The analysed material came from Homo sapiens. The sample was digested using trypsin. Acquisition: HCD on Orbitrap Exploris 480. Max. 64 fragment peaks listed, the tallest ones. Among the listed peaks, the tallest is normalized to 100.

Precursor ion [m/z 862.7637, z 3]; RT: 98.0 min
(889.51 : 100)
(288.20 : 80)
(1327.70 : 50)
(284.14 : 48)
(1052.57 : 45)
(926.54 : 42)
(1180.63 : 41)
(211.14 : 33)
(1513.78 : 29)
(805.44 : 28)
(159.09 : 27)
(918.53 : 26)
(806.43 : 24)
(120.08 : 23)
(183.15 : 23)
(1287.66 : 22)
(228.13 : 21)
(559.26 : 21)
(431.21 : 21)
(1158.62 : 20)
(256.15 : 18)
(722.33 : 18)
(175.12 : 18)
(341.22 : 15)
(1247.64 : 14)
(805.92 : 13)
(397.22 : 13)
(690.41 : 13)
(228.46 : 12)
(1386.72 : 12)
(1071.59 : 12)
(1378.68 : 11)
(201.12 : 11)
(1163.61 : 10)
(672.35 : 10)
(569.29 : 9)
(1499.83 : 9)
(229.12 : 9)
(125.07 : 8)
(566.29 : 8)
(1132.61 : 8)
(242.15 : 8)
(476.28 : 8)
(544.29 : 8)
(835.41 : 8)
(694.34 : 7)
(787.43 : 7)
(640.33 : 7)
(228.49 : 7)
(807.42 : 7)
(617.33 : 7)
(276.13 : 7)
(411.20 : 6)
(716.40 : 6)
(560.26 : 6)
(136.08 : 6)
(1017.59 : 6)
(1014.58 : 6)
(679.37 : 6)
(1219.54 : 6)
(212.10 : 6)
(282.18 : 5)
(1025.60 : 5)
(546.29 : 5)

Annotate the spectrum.
y1: 175.12
y2: 288.20
y4: 476.28
y6: 690.41
y7: 805.44
y8: 918.53
y9: 1017.59
y10: 1132.61
y11: 1247.64
y12: 1378.68
b6: 569.29
b7: 640.33
y7-18: 787.43
internal PAL: 282.18
internal PNAQ: 411.20

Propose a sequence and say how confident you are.
AESPALAASPNAQMDDVIDTLTSLR (prob. 99%)
Probably co-isolated: IPWFQYPIIYDIR (2+, m/z 862.46): b2 211.14, b3 397.22, b4 544.29, y4 566.29, b5 672.35, y5 679.37, b6 835.41, y7 889.51, y8 1052.57, y9 1180.63, y10 1327.70, y11 1513.78